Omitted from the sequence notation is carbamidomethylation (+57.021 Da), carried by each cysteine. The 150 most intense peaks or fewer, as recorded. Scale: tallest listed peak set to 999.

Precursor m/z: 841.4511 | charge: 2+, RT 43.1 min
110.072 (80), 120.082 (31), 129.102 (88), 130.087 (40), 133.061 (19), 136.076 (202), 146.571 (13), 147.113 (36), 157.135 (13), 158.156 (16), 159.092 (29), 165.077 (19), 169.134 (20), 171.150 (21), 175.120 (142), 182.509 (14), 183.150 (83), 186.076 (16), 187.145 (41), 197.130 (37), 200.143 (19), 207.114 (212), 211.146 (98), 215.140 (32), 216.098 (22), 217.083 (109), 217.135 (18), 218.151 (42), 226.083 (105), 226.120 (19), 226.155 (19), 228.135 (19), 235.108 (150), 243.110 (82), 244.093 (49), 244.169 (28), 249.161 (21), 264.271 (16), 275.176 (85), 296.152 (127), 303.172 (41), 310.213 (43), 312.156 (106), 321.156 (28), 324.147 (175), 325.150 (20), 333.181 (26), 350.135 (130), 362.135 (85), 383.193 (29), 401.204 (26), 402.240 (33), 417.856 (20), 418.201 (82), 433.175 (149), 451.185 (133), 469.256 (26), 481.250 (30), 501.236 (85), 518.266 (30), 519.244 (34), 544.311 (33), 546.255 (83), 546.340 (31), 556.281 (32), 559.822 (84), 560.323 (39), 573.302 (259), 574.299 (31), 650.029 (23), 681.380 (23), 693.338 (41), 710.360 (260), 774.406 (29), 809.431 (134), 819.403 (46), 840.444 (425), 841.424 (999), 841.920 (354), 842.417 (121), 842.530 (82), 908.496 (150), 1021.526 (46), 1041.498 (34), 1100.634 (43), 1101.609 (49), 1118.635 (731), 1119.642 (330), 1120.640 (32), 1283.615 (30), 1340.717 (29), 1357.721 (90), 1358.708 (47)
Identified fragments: 1118.635 is y11, 1119.642 is y11+i, 710.360 is y7, 573.302 is y6, 207.114 is a2, 136.076 is imm(Y), 235.108 is b2, 908.496 is y9, 433.175 is b4-H2O, 809.431 is y8, 451.185 is b4, 350.135 is b3, 217.083 is internal DT, 211.146 is internal LP, 129.102 is y1-H2O, 559.822 is y11^2, 183.150 is internal LP-CO, 546.255 is b5-H2O, 110.072 is imm(H), 1101.609 is y11-NH3, 1100.634 is y11-H2O, 310.213 is internal PIV, 693.338 is y7-NH3, 187.145 is internal TL-CO, 130.087 is y1-NH3, 560.323 is y11^2+i, 197.130 is internal TL-H2O, 147.113 is y1, 402.240 is y4, 1120.640 is y11+2i, 215.140 is internal TL, 574.299 is y6+i, 546.340 is internal PIVVH, 774.406 is b7
Proposed peptides:
  AYDTLPIVVHGNGPTK (near certain, 99%)
Modified residues: none | Molecular formula: C76H120N20O23 | Calculated mass: 1680.8835 Da | Organism: Homo sapiens

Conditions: Sample source (organism): Homo sapiens. Dissociation method: HCD.